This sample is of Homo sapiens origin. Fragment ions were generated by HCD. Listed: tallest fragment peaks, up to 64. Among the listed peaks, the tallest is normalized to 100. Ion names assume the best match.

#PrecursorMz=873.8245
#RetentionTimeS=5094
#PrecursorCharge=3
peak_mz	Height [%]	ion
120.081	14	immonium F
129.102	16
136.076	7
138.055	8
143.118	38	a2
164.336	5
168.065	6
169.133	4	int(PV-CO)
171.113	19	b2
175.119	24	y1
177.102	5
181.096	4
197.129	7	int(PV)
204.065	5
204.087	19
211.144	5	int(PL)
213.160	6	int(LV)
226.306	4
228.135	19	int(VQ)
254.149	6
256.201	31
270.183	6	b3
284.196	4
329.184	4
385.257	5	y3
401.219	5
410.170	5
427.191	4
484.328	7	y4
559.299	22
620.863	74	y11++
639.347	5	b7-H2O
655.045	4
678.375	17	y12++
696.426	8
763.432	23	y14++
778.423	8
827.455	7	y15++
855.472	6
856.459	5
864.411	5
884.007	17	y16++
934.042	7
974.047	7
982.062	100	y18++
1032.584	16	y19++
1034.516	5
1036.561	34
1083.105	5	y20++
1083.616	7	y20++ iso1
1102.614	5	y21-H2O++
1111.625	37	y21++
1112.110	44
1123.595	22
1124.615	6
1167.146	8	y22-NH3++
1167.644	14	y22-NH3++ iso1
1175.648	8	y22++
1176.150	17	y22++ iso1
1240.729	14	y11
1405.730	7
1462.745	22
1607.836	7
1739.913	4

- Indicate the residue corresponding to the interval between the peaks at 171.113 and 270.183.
  The gap equals 99.070 and corresponds to valine (V), which has a residue mass of 99.068.

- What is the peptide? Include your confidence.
  GLVQGTTPVLQGLN(+0.98)GAVFRPEVPLR
Match confidence: confident, 99%

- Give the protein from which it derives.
  D-3-phosphoglycerate dehydrogenase (PHGDH, O43175), residues 436 to 460.

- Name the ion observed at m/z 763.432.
  m/z 763.432 corresponds to y14++, i.e. the last 14 residues (GLNGAVFRPEVPLR), charge 2+.